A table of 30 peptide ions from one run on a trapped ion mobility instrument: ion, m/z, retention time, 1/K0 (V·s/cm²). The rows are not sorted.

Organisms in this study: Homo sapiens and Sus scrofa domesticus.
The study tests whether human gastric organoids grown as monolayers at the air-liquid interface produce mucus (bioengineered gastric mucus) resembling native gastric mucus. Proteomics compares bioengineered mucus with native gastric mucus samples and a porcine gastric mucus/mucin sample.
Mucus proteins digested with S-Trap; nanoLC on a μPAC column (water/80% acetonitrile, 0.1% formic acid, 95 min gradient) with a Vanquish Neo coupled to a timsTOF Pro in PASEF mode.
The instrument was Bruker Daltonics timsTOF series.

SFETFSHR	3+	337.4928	16.4	0.664
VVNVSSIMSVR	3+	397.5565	39.2	0.715
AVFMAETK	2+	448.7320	17.7	0.757
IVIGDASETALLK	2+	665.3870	39.3	0.925
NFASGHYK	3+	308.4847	8.7	0.663
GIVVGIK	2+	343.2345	22.5	0.685
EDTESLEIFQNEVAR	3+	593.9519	42.3	0.828
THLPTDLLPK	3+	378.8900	35.4	0.672
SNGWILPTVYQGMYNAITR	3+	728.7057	69.1	0.854
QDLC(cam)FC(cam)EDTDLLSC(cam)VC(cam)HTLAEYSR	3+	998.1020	71.2	0.999
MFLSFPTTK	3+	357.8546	42.4	0.712
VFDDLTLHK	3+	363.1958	28.0	0.675
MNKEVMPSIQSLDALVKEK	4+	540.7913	55.9	0.833
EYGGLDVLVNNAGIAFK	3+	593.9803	57.3	0.836
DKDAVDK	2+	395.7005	1.2	0.715
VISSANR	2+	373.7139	2.7	0.724
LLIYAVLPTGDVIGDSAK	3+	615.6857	59.4	0.876
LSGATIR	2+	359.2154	8.3	0.716
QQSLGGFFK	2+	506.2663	33.2	0.801
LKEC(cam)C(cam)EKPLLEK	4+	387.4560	17.6	0.698
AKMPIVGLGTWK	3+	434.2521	42.0	0.732
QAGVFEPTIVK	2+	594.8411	32.1	0.857
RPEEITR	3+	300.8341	4.4	0.668
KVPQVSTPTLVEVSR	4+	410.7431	34.4	0.750
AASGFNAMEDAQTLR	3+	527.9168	33.8	0.770
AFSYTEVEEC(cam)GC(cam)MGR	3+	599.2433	33.7	0.804
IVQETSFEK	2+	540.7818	17.2	0.821
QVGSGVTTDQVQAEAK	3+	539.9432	19.5	0.791
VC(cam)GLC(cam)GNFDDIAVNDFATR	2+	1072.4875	50.3	1.152
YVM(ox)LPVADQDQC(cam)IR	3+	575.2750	34.3	0.806